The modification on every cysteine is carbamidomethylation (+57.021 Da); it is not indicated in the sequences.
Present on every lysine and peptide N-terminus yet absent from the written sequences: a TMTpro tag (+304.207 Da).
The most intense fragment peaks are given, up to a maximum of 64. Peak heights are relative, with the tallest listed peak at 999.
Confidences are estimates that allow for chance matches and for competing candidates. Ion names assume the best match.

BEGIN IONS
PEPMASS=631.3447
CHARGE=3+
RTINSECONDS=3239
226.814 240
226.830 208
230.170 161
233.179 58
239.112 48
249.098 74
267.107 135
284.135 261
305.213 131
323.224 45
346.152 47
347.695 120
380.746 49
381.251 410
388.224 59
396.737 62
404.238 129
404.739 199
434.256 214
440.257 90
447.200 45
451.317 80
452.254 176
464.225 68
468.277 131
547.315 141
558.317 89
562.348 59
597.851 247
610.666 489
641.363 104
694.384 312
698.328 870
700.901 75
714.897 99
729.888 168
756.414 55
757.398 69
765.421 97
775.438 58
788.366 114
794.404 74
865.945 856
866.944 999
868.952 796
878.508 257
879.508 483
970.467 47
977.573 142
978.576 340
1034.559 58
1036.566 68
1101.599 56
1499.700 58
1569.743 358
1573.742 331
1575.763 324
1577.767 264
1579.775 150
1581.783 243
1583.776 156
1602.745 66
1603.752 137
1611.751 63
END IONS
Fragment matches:
- y4, 464.225
- y6 +SF, 698.328
- y10^2, 729.888
- b1 +E, 434.256
- b5^2, 597.851
- b6^2 +S, 641.363
- b7^2 +F, 714.897
- b8^2 +T, 765.421
- y3-NH3, 346.152
- y4-NH3, 447.200
- b8-H2O^2, 756.414
- cleaved tag, 305.213
Best hit: EVNKDSFTMGR
Match confidence: confident
Modified residues: only the fixed ones | Calculated mass: 1891.0119 Da | Share of listed intensity explained: 17% | Cleavages seen: 5 of 10 | Source protein: Large Ala/Glu-rich protein (Bd1169, Q6MNR9) | Residues: 18-28 | Taxon: Bdellovibrio bacteriovorus | Order taken from the database: V2-D5, M9-R11

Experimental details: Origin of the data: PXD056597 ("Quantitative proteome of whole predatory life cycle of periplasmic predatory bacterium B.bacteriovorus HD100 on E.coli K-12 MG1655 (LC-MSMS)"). The sample is from Bdellovibrio bacteriovorus HD100. Recorded for this sample: strain: HD100 and K-12 MG1655; material: cell pellet; genotype: wild type; medium: Ca/HEPES buffer. The protease here was trypsin. The spectra were recorded on Orbitrap Fusion Lumos.